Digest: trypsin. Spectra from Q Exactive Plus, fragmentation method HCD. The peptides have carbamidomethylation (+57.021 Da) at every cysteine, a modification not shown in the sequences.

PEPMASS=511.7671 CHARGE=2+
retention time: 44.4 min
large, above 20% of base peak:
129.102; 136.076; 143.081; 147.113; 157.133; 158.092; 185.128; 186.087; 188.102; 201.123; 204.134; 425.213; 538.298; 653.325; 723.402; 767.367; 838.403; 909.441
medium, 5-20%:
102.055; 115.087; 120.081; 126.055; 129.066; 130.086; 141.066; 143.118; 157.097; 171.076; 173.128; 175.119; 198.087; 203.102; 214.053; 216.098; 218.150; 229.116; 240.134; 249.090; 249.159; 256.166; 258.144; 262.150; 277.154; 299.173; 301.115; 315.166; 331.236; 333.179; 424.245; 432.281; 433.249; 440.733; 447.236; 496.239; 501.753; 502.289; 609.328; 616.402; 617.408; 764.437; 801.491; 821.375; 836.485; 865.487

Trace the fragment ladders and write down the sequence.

A neutral mass of 1021.520 Da follows from the precursor at m/z 511.7671 with charge 2+.

Series: y; read from: C-terminus; start: water plus a proton (19.018):
y1 175.119: +156.101 = R
y2 262.150: +87.031 = S
y3 425.213: +163.063 = Y
y4 538.298: +113.085 = L/I
y5 653.325: +115.027 = D
y6 767.367: +114.042 = N
y7 838.403: +71.036 = A
y8 909.441: +71.038 = A
From the final y ion to the full peptide (MH+): 113.09 = L/I

b fragments, read from the N-terminus, starting with one proton (1.007):
b2 185.128: +184.121 = a gap that fits A + L/I (order open)
b3 256.166: +71.038 = A

Calculated mass 1021.519 Da; matched peptide LAANDLYSR. Telling L from I takes more than these masses.

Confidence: 0.99
Identified fragments: y7 (838.403), b2 (185.128), a2 (157.133), y8 (909.441), y6 (767.367), Y immonium (136.076), y4 (538.298), y3 (425.213), y1-NH3 (158.092), y5 (653.325), internal AA (143.081), internal DL-CO (201.123), y1 (175.119), y2 (262.150), internal AA-CO (115.087), y7-NH3 (821.375), internal LY-CO (249.159), internal AND (301.115), b3 (256.166), internal DL (229.116), internal LY (277.154)
Apparently also in the isolation window: NALYQATIK, 2+, precursor 511.29. Ions: y1 (147.113), b2 (186.087), b3 (299.173), y4 (432.281), y6 (723.402), y7 (836.485)